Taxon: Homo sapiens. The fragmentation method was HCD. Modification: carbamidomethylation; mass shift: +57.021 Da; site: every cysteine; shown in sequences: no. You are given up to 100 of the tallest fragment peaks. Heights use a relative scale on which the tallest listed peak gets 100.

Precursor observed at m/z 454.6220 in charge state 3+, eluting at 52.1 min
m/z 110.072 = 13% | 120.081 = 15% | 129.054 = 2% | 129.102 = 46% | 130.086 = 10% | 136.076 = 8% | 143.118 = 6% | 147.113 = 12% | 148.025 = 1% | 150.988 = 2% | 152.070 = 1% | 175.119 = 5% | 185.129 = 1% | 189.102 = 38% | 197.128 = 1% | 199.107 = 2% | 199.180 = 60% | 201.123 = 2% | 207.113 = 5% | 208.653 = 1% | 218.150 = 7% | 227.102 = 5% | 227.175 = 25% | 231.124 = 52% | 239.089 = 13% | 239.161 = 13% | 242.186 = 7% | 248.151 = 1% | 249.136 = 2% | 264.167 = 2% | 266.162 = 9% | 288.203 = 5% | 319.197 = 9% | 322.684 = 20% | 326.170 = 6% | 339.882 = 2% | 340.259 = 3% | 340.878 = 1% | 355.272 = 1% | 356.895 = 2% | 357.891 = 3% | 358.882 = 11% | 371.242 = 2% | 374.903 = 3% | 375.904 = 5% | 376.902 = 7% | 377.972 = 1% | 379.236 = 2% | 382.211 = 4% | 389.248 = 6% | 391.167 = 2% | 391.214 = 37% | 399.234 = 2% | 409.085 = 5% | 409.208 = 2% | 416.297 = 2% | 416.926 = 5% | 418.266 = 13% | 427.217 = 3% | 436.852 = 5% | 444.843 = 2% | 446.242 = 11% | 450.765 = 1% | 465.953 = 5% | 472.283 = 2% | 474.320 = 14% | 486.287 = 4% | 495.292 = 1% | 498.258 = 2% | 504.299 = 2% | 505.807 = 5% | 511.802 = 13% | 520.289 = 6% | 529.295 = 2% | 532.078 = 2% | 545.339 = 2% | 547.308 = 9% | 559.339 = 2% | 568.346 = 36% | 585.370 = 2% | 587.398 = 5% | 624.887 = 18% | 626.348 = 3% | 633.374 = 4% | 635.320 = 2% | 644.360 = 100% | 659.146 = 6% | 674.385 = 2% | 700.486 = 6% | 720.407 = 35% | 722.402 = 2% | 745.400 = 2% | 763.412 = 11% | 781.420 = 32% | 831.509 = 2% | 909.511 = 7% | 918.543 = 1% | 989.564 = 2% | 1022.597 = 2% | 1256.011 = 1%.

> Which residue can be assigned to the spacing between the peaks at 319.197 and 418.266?
With a residue mass of 99.068, valine (V) matches the gap of 99.069.

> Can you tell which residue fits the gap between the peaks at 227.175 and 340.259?
Gap of 113.084 observed, consistent with residue mass 113.084 for leucine or isoleucine (L/I).

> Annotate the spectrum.
ion	m/z
y6+	644.36
a2+	199.18
y1-H2O+	129.10
y7++	391.21
y10++	568.35
y7+	781.42
b2+	227.18
y6++	322.68
y11++	624.89
imm H	110.07
y9++	511.80
y4+	418.27
y1+	147.11
y7-H2O+	763.41
y1-NH3+	130.09
y3+	319.20
internal KH	266.16
y5+	547.31
y2+	218.15
y8+	909.51
internal LK	242.19
b6-H2O+	700.49
internal PEV	326.17
internal PE	227.10
y11+++	416.93
y7-H2O++	382.21
internal PEVT	427.22
b3+	340.26
y6-H2O+	626.35
internal PEVTA	498.26
y5-H2O+	529.30
y2-NH3+	201.12
internal PE-CO	199.11
y9+	1022.60
y10-H2O++	559.34
internal LLK	355.27

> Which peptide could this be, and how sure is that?
LLLLKHPEVTAK
Match probability: 99%